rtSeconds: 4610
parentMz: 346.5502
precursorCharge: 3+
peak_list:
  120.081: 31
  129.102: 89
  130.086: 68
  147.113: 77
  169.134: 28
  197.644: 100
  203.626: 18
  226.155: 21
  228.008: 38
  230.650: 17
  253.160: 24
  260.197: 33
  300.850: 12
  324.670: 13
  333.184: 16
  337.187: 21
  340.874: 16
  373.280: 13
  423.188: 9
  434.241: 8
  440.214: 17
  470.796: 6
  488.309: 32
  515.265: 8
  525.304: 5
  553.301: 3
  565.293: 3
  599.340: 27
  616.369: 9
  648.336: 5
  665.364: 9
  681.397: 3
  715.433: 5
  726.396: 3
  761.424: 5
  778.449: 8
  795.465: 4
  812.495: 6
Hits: {"PKPVQDLIK": "99%"}
Mods: none
Formula: C48H84N12O13
Precursor error: +0.7 ppm
Source protein: Poly [ADP-ribose] polymerase 1 (PARP1, P09874)
Cleavage: one end was not made by the enzyme
Residues whose order the peaks leave open: none
Fragment assignments: 129.102: y1-H2O | 147.113: y1 | 130.086: y1-NH3 | 260.197: y2 | 488.309: y4 | 599.340: y5-NH3 | 226.155: b2 | 440.214: int PVQD | 340.874: p-NH3 3+ | 333.184: b6 2+ | 324.670: b6-NH3 2+ | 373.280: y3 | 665.364: b6 | 616.369: y5 | 778.449: b7 | 812.495: y7 | 470.796: y8 2+ | 761.424: b7-NH3 | 648.336: b6-NH3 | 715.433: y6 | 795.465: y7-NH3 | 553.301: int PVQDL

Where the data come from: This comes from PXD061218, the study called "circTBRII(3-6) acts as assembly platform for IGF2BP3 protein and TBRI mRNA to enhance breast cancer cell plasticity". Sample from Homo sapiens. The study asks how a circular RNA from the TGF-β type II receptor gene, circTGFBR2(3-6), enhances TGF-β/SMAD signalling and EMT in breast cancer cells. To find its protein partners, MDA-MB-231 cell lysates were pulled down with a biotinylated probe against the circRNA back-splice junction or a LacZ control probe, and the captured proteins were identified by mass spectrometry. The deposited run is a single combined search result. Enzyme: trypsin. Which instrument and fragmentation? Orbitrap Exploris 480 and HCD.